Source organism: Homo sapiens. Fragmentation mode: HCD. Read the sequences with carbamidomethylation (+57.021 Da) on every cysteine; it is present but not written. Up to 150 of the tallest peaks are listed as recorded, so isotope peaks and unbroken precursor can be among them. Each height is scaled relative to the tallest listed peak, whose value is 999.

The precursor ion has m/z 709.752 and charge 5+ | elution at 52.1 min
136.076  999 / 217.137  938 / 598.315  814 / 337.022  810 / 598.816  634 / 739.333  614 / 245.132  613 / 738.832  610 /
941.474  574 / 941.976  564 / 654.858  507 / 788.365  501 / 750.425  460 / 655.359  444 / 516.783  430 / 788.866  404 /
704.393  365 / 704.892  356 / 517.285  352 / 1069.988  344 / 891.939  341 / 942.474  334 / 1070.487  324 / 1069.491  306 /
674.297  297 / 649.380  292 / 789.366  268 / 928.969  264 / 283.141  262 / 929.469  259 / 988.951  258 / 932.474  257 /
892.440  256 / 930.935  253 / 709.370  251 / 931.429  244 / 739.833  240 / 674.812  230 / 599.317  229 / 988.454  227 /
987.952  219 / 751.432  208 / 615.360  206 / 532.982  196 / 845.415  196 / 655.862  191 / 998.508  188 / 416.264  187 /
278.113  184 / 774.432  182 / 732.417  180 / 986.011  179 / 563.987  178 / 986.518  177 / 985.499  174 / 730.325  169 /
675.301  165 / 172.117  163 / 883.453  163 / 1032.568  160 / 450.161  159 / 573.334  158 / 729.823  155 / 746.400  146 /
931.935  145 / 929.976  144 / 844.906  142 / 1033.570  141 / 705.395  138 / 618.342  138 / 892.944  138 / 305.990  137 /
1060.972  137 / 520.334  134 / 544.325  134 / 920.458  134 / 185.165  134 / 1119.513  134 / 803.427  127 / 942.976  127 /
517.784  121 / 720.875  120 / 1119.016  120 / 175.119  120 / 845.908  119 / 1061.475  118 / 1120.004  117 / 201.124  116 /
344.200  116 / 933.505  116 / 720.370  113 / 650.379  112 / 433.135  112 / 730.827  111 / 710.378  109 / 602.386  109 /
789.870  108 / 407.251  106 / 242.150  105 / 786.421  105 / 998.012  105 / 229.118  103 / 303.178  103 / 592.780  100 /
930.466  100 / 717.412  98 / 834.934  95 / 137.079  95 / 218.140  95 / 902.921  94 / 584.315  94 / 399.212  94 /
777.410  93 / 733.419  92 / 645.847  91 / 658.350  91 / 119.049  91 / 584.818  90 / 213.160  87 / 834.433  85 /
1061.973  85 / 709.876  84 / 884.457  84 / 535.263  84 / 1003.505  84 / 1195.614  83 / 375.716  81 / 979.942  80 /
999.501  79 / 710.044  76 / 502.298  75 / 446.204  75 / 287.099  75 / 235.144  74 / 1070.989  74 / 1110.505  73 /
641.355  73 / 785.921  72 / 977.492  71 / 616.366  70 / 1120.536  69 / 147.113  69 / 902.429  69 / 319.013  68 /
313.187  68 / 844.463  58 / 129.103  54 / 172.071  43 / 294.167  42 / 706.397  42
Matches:
- RHLLETPGQYLVYNGDLVEYDADHMAQLQR (99%)
Molecular formula: C156H238N44O49S | Intensity explained: 63% | Bonds covered: 24 of 29 | From protein: Exocyst complex component 8 (EXOC8, Q8IYI6) | Protein positions: 173-202 | Observed mass: 3543.724 Da | Order not fixed by the main ion series: R1-H2, P7-Q9, E19-Y20, A22-D23
Ions assigned: 136.076 [Y immonium]; 137.079 [Y immonium isotope]; 172.071 [NG internal]; 175.119 [y1]; 185.165 [LV-CO internal]; 201.124 [DL-CO internal]; 213.160 [LV internal]; 229.118 [DL internal]; 242.150 [QL internal]; 278.113 [YN internal]; 283.141 [PGQ internal]; 287.099 [NGD internal]; 294.167 [b2]; 303.178 [y2]; 313.187 [AQL internal]; 375.716 [b6 2+]; 399.212 [b10 3+]; 407.251 [b3]; 416.264 [y3]; 446.204 [PGQY internal]; 450.161 [YNGD internal]; 516.783 [b9 2+]; 517.285 [b9 2+ isotope]; 517.784 [b9 2+ 2nd isotope]; 520.334 [b4]; 535.263 [y9 2+]; 544.325 [y4]; 592.780 [y10 2+]; 598.315 [b10 2+]; 598.816 [b10 2+ isotope]; 599.317 [b10 2+ 2nd isotope]; 615.360 [y5]; 616.366 [y5 isotope]; 645.847 [b11-H2O 2+]; 649.380 [b5]; 650.379 [b5 isotope]; 654.858 [b11 2+]; 655.359 [b11 2+ isotope]; 655.862 [b11 2+ 2nd isotope]; 704.393 [b12 2+]; 704.892 [b12 2+ isotope]; 705.395 [b12 2+ 2nd isotope]; 729.823 [y12-H2O 2+]; 730.325 [y12-NH3 2+]; 730.827 [y12-NH3 2+ isotope]; 732.417 [b6-H2O]; 733.419 [b6-H2O isotope]; 738.832 [y12 2+]; 739.333 [y12 2+ isotope]; 739.833 [y12 2+ 2nd isotope]; 746.400 [y6]; 750.425 [b6]; 751.432 [b6 isotope]; 777.410 [b13-NH3 2+]; 785.921 [b13 2+]; 786.421 [b13 2+ isotope]; 788.365 [y13 2+]; 788.866 [y13 2+ isotope]; 789.366 [y13 2+ 2nd isotope]; 789.870 [y13 2+ 3rd isotope]; 834.433 [b14-NH3 2+]; 834.934 [b14-NH3 2+ isotope]; 844.906 [y14 2+]; 883.453 [y7]; 884.457 [y7 isotope]; 902.429 [y15 2+]; 920.458 [b16-NH3 2+]; 928.969 [b16 2+]; 929.469 [b16 2+ isotope]; 929.976 [b16 2+ 2nd isotope]; 930.935 [y16 2+]; 931.429 [y16 2+ isotope]; 931.935 [y16 2+ 2nd isotope]; 985.499 [b17 2+]; 987.952 [y17 2+]; 988.454 [y17 2+ isotope]; 988.951 [y17 2+ 2nd isotope]; 1032.568 [b9]; 1033.570 [b9 isotope]; 1060.972 [y18-NH3 2+]; 1061.475 [y18-NH3 2+ isotope]; 1061.973 [y18-NH3 2+ 2nd isotope]; 1069.491 [y18 2+]; 1069.988 [y18 2+ isotope]; 1070.487 [y18 2+ 2nd isotope]; 1070.989 [y18 2+ 3rd isotope]; 1110.505 [y19-NH3 2+]; 1119.016 [y19 2+]; 1119.513 [y19 2+ isotope]; 1195.614 [b10]